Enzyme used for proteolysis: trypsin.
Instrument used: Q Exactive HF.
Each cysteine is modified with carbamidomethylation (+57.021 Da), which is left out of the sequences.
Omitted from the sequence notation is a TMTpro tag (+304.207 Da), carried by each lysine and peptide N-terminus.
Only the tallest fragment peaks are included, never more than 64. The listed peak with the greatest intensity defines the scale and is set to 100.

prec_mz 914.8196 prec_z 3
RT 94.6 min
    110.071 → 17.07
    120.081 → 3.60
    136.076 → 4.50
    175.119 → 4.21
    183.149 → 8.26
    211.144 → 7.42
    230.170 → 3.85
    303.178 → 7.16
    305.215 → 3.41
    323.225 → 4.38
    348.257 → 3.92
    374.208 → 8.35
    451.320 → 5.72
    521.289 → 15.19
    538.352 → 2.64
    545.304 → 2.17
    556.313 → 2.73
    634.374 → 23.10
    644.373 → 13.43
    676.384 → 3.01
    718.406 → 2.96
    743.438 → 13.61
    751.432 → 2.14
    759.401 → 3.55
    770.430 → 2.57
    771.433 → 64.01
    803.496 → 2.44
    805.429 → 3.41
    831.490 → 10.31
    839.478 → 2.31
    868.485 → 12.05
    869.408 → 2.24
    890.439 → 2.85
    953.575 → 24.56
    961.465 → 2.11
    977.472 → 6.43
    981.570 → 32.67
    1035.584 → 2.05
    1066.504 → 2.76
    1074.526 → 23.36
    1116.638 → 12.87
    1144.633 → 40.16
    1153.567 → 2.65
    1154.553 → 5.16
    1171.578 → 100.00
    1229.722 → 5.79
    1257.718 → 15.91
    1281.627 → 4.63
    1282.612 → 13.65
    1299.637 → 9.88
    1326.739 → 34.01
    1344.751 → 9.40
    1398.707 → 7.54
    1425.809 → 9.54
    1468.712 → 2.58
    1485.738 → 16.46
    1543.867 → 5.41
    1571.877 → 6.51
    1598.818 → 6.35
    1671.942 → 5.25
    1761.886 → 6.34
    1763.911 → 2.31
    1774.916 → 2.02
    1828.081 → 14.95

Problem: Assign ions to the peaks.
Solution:
- 1171.58: y10
- 771.43: b4
- 1144.63: b7
- 1326.74: b9-18
- 981.57: b6
- 953.58: a6
- 1074.53: y9
- 634.37: b3
- 110.07: imm H
- 1485.74: y13
- 1257.72: b8
- 521.29: b2
- 1282.61: y11-17
- 743.44: a4
- 644.37: y5
- 1116.64: a7
- 868.49: b5
- 1299.64: y11
- 1425.81: b10-18
- 1344.75: b9
- 374.21: int(PIY)
- 183.15: int(PI-28)
- 1398.71: y12
- 211.14: int(PI)
- 303.18: y2
- 1571.88: b11
- 977.47: y8
- 1598.82: y14
- 1761.89: y15
- 1229.72: a8
- 1154.55: y10-17
- 1281.63: y11-18
- 136.08: imm Y
- 175.12: y1
- 759.40: y6
- 305.22: cleaved tag
- 890.44: y7
- 1153.57: y10-18
- 1468.71: y13-17
- 545.30: y4

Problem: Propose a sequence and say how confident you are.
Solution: TDLHPIYISVQPPSMDVLEQR 99%

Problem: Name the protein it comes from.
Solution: Guanylate kinase (Guk1, A6HEY0), residues 134 to 154.

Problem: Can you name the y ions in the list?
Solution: y1, y2, y4, y5, y6, y7, y8, y9, y10, y11, y12, y13, y14 and y15.